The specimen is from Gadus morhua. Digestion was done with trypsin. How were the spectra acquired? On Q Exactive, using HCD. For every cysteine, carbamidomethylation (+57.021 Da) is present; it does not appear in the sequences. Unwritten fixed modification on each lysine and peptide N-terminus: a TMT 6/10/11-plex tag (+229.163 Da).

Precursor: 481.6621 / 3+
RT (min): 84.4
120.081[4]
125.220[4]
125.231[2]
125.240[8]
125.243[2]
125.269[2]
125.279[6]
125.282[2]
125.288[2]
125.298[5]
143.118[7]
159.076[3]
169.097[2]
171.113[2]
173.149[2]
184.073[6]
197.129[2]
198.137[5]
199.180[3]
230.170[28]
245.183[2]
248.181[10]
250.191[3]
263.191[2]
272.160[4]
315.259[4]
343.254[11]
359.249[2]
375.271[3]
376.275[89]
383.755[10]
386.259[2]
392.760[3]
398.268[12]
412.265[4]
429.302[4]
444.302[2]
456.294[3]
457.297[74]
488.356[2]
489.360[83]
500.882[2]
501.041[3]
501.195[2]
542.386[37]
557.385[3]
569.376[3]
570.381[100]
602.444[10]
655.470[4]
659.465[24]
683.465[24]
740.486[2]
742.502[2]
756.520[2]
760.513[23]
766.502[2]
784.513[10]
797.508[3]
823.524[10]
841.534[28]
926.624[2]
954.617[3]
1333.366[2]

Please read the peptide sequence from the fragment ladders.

Precursor m/z 481.6621 at 3+ works out to 1441.964 Da neutral mass.

Reading the y ions from the C-terminus, with water plus a proton (19.018) as the start:
y1 376.275: +357.257 = K(+229.16)
y2 489.360: +113.085 = L/I
y3 602.444: +113.084 = L/I
y4 659.465: +57.021 = G
y5 760.513: +101.048 = T
Interval from the last y ion to the full peptide (MH+): 682.46 = an unresolved gap

From the N-terminus, the b series, with one proton (1.007) as its origin:
b1 343.254: +342.247 = L/I with the terminal +229.16
b2 457.297: +114.043 = N
b3 570.381: +113.084 = L/I
b4 683.465: +113.084 = L/I
b5 784.513: +101.048 = T
b6 841.534: +57.021 = G
b7 954.617: +113.083 = L/I
Interval from the last b ion to the full peptide (MH+ less H2O): 470.34 = maybe K(+229.16) + L/I; order not shown

The peptide LNLLTGLLK is the match, with a theoretical mass of 1441.964 Da. Note that the steps do not separate L from I.

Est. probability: 0.99
Identified fragments:
GL-CO internal 143.12
TG internal 159.08
GL internal 171.11
intact tag 230.17
y2^2+ 245.18
LTG internal 272.16
a1 315.26
b1 343.25
y1-NH3 359.25
y1 376.28
a2 429.30
b2 457.30
y2 489.36
a3 542.39
b3 570.38
y3 602.44
a4 655.47
y4 659.47
b4 683.47
y5-H2O 742.50
a5 756.52
y5 760.51
b5-H2O 766.50
b5 784.51
b6-H2O 823.52
b6 841.53
a7 926.62
b7 954.62